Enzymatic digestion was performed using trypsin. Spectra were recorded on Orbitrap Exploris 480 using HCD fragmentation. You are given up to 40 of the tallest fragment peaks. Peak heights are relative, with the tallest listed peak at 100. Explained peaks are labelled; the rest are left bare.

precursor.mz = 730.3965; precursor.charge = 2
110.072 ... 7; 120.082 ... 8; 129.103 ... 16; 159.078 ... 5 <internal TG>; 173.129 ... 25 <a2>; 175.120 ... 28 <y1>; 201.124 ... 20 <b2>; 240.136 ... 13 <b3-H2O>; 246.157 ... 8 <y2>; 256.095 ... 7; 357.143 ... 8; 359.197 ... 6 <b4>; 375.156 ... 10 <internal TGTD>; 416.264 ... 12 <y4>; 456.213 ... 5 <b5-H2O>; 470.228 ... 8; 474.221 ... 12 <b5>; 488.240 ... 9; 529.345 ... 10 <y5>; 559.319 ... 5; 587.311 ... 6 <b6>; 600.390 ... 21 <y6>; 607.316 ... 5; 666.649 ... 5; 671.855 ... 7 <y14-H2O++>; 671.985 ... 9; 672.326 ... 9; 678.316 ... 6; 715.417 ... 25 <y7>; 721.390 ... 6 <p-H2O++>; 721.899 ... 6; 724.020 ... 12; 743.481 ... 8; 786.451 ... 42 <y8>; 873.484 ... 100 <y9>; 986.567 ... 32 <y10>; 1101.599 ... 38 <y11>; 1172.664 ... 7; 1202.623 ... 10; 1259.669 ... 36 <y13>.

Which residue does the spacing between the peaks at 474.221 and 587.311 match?
The match is leucine or isoleucine (L/I): gap 113.090, residue mass 113.084.

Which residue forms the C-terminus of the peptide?
It is arginine (R).

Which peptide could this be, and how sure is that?
VTGTDLSADALAVAR, 99%

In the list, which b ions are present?
b2, b4, b5 and b6.

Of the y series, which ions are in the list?
y1, y2, y4, y5, y6, y7, y8, y9, y10, y11 and y13.